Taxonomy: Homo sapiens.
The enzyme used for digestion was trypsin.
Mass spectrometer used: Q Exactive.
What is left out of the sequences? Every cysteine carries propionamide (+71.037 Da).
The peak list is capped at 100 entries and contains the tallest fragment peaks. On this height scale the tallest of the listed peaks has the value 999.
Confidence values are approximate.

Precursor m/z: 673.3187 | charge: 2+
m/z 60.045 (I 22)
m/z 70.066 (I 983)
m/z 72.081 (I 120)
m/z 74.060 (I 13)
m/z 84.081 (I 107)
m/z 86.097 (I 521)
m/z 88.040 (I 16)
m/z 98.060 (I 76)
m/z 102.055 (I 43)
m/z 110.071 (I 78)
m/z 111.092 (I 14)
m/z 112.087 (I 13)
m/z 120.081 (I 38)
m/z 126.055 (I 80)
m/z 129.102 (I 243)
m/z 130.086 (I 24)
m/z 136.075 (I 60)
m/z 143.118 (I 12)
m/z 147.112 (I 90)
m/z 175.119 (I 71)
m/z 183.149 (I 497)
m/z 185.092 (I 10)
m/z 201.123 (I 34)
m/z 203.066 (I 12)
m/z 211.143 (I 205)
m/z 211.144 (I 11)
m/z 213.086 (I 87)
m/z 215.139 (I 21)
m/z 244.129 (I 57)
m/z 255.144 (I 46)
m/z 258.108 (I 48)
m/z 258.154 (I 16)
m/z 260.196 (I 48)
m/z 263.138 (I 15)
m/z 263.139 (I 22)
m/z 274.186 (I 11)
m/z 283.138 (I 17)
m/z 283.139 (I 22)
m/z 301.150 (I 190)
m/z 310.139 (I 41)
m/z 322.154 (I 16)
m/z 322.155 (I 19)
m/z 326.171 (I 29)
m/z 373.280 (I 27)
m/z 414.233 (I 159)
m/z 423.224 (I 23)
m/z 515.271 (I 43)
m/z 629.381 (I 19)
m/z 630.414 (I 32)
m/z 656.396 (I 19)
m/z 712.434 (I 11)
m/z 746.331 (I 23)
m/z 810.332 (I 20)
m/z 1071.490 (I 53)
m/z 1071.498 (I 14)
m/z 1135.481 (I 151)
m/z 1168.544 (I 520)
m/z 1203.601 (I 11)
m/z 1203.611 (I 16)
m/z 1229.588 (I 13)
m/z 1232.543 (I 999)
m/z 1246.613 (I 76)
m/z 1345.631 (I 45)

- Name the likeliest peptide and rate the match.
  LPPDITEEEM[Oxidation]R (confidence 0.95)

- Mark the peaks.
  Imm-P at 70.07 | Imm-T at 74.06 | Imm-L/I at 86.10 | Imm-D at 88.04 | Imm-E at 102.06 | Imm-R-NH3 at 112.09 | y1 at 175.12 | a2 at 183.15 | int PD-CO at 185.09 | b2 at 211.14 | int PD at 213.09 | int IT at 215.14 | y2-CH4SO at 258.15 | int PPD at 310.14 | y2 at 322.15 | int PDI at 326.17 | b4 at 423.22 | y6-CH4SO at 746.33 | y6 at 810.33 | y9-CH4SO at 1071.49 | y10-CH4SO at 1168.54 | y10 at 1232.54 | prec at 1345.63

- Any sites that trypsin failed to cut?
  Count: 0.

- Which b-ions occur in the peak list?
  b2 and b4.

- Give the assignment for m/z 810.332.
  Ion y6 is the peak at m/z 810.332: the last 6 residues (TEEEMR), charge 1+.